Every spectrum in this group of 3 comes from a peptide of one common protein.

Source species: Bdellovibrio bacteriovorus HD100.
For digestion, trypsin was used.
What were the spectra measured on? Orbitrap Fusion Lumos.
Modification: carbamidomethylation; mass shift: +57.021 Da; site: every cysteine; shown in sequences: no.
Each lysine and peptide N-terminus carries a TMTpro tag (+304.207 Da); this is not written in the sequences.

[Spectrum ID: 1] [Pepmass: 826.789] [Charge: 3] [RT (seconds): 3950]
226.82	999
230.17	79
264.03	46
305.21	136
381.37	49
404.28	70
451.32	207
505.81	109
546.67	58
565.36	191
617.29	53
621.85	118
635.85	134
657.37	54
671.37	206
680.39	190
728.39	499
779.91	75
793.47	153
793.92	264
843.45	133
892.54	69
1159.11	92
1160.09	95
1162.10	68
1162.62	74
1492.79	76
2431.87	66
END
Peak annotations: intact tag at 305.21; y1 at 451.32; b4++ at 505.81; y2 at 565.36; b6++ at 635.85; b7++ at 671.37; y3 at 680.39; b8++ at 728.39; y4 at 793.47; b9++ at 793.92; b10++ at 843.45; y5 at 892.54
First choice: KGTDEMANMVIDNK (confidence 99%)

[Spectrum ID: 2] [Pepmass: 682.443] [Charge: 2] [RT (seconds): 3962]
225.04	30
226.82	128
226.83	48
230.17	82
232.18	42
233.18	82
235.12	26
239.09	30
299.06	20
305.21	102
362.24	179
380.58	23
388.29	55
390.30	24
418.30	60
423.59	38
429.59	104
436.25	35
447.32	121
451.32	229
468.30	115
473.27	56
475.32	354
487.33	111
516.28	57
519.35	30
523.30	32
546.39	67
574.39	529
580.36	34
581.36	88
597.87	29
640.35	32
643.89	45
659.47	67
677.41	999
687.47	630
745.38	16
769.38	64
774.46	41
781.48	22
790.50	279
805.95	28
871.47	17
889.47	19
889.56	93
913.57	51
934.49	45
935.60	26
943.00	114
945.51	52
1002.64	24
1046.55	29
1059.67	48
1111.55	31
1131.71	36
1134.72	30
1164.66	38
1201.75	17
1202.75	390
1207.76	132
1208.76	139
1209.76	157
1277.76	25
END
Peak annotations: intact tag at 305.21; b1 at 362.24; a2 at 447.32; y1 at 451.32; b2 at 475.32; a3 at 546.39; b3 at 574.39; y2 at 580.36; a4 at 659.47; y3 at 677.41; b4 at 687.47; y4 at 790.50; y5 at 889.56; b6 at 913.57; y6 at 1002.64
First choice: GIVLPEK (confidence 99%)
Probable co-eluting peptide: MGFEINDTNLKR, 3+, precursor 682.71. Ions: b3 at 640.35; b4 at 769.38; y5 at 935.60; y7 at 1164.66; y8 at 1277.76

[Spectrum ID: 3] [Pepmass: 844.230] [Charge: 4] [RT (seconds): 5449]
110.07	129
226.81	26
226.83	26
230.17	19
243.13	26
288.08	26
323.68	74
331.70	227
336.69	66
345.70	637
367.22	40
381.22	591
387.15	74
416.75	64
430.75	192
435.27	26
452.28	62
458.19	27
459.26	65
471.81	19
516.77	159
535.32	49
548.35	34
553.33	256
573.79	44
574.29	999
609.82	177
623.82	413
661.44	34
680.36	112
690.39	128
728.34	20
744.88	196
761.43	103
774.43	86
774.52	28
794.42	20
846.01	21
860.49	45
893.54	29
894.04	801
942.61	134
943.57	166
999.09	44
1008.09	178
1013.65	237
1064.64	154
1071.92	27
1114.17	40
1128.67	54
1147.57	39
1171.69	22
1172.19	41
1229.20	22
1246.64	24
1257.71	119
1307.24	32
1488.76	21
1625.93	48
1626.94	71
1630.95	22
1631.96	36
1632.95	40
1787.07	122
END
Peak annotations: imm(H) at 110.07; int(IE) at 243.13; int(GDD) at 288.08; b3-H2O++ at 336.69; b3++ at 345.70; b4++ at 381.22; int(VGDD) at 387.15; b5++ at 430.75; y3 at 435.27; b1 at 452.28; b6++ at 459.26; y8++ at 471.81; b7++ at 516.77; b2-H2O at 535.32; y4 at 548.35; b2 at 553.33; b8++ at 574.29; b9++ at 623.82; y5 at 661.44; b10++ at 680.36; b3 at 690.39; b11++ at 744.88; b4 at 761.43; int(PKED) at 774.43; y6 at 774.52; b12++ at 794.42; b5 at 860.49; y13++ at 894.04; y8 at 942.61; y14++ at 943.57; y15-H2O++ at 999.09; y15++ at 1008.09; y9 at 1013.65; y16++ at 1064.64; y17++ at 1114.17; y10 at 1128.67; b8 at 1147.57; y18++ at 1171.69; y18++ isotope at 1172.19; y19++ at 1229.20; b9 at 1246.64; y11 at 1257.71; y21++ at 1307.24; b11 at 1488.76; y13 at 1787.07
First choice: FTHAVGDDVIEVPKEDAPALLLFLR (confidence 99%)

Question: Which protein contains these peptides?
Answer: NADH-quinone oxidoreductase subunit C/D (nuoC, Q6MIR5).

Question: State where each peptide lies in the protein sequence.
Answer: FTHAVGDDVIEVPKEDAPALLLFLR (22-46), KGTDEMANMVIDNK (350-363), GIVLPEK (459-465).

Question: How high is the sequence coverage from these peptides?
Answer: 46 of 560 residues covered (8%).